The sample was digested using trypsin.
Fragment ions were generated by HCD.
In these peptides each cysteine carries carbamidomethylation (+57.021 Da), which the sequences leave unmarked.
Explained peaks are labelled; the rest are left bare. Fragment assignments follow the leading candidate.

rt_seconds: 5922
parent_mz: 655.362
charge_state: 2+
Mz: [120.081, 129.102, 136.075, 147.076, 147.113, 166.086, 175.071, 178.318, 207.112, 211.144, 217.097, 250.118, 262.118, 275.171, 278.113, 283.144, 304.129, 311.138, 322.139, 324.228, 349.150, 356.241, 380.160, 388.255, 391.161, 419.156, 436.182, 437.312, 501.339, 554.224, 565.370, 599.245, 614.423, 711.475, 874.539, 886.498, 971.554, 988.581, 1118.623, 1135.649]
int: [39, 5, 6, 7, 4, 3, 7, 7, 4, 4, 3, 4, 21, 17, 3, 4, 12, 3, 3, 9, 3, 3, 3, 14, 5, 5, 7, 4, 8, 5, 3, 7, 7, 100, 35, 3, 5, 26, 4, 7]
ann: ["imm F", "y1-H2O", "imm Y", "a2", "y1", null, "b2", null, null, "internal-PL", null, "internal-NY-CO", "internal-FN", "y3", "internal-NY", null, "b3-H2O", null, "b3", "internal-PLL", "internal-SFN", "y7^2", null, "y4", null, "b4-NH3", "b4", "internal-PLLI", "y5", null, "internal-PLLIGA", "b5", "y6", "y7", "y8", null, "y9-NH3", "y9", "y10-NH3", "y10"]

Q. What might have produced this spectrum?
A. SSFNYPLLIGAK
ID confidence: 99%
Also possible: none

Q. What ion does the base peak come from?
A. The ion y7 accounts for m/z 711.475: the last 7 residues (PLLIGAK), charge 1+.

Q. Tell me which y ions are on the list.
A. y1, y3, y4, y5, y6, y7, y8, y9 and y10.

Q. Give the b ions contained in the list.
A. b2, b3, b4 and b5.

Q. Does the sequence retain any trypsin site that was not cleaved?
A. None were missed.